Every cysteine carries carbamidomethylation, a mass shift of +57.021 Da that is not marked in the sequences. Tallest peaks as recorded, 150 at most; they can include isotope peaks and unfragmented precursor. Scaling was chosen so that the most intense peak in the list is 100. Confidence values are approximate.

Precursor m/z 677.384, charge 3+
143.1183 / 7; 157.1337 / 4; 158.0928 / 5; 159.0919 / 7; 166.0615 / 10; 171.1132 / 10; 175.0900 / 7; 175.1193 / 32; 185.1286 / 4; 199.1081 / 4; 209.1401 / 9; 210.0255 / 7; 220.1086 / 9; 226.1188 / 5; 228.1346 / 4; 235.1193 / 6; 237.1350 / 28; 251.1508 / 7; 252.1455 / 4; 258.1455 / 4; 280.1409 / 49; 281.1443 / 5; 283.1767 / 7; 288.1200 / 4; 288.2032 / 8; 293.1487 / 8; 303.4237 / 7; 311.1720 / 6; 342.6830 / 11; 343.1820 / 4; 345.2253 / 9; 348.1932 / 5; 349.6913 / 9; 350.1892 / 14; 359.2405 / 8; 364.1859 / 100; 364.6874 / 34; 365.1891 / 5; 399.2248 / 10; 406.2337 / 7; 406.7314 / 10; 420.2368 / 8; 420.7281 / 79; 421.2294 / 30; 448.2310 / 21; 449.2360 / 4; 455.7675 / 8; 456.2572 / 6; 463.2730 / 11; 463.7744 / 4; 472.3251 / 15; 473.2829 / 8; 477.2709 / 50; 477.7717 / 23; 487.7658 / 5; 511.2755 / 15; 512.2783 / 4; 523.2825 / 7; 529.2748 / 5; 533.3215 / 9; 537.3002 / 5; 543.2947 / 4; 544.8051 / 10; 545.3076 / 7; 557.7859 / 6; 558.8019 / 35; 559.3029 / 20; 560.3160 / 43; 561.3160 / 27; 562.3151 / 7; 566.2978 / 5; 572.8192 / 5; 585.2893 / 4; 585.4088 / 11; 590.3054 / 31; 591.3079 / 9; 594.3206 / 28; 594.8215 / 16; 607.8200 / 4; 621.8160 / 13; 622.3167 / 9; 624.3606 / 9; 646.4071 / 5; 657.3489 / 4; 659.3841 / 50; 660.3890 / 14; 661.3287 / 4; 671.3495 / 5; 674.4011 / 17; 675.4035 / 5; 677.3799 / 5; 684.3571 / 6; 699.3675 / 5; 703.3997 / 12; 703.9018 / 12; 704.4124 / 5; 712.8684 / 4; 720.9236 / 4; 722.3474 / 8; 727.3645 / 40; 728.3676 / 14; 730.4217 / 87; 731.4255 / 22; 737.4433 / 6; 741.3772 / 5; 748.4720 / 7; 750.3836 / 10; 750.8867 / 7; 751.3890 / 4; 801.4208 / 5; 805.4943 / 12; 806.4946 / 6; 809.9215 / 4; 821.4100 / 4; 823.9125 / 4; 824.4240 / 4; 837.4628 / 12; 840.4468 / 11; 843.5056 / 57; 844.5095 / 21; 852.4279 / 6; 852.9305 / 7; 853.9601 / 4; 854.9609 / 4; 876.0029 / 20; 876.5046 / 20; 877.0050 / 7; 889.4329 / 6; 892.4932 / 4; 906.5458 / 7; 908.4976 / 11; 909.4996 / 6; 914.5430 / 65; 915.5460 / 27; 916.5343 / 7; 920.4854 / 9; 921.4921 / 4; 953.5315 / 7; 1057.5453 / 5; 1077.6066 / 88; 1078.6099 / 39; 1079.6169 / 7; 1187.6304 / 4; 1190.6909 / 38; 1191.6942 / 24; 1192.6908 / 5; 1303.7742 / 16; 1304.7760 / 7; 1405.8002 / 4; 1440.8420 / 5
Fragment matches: y1 = 175.1193; y2 = 288.2032; y3 = 345.2253; y4 = 473.2829; y5 = 560.3160; y6 = 659.3841; y7 = 730.4217; y8 = 843.5056; y9 = 914.5430; y10 = 1077.6066; y11 = 1190.6909; y12 = 1303.7742; y13 = 1440.8420; y13^2 = 720.9236; y17^2 = 876.0029; b2 = 280.1409; b6 = 590.3054; b7 = 727.3645; b7^2 = 364.1859; b8 = 840.4468; b8^2 = 420.7281; b9 = 953.5315; b9^2 = 477.2709; b10^2 = 558.8019; b11 = 1187.6304; b11^2 = 594.3206; y1-NH3 = 158.0928; y4-NH3 = 456.2572; y5-NH3 = 543.2947; a2 = 252.1455; a7 = 699.3675; precursor^3 = 677.3799; int(AV-CO) = 143.1183; int(AL-CO) = 157.1337; int(AV) = 171.1132; int(AL) = 185.1286; int(VH-CO) = 209.1401; int(HP) = 235.1193; int(VH) = 237.1350; int(HL) = 251.1508; int(AVS) = 258.1455; int(PGGV) = 311.1720; int(LYA) = 348.1932; int(PGGVH) = 448.2310; int(PGGVHL) = 561.3160; b2+i = 281.1443; b7^2+i = 364.6874; b7^2+2i = 365.1891; b8^2+i = 421.2294; int(PGGVH)+i = 449.2360; b9^2+i = 477.7717; b10^2+i = 559.3029; int(PGGVHL)+i = 562.3151; b6+i = 591.3079; b11^2+i = 594.8215; y6+i = 660.3890; b7+i = 728.3676; y7+i = 731.4255; y8+i = 844.5095; y17^2+i = 876.5046; y17^2+2i = 877.0050; y9+i = 915.5460; y10+i = 1078.6099; y10+2i = 1079.6169; y11+i = 1191.6942; y11+2i = 1192.6908; y12+i = 1304.7760
Plausible peptides:
1) (carb)-VHPGGVHLLYALAVSQGLR | 0.80
Neutral mass: 2029.130 Da

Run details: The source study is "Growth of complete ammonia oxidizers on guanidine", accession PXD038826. In terms of species, the sample is from Candidatus Nitrospira inopinata. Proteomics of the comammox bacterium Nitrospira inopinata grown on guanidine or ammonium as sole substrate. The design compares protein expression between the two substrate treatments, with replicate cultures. The proteins underwent trypsin digestion. The instrument in this experiment was Q Exactive HF; ions were fragmented by HCD.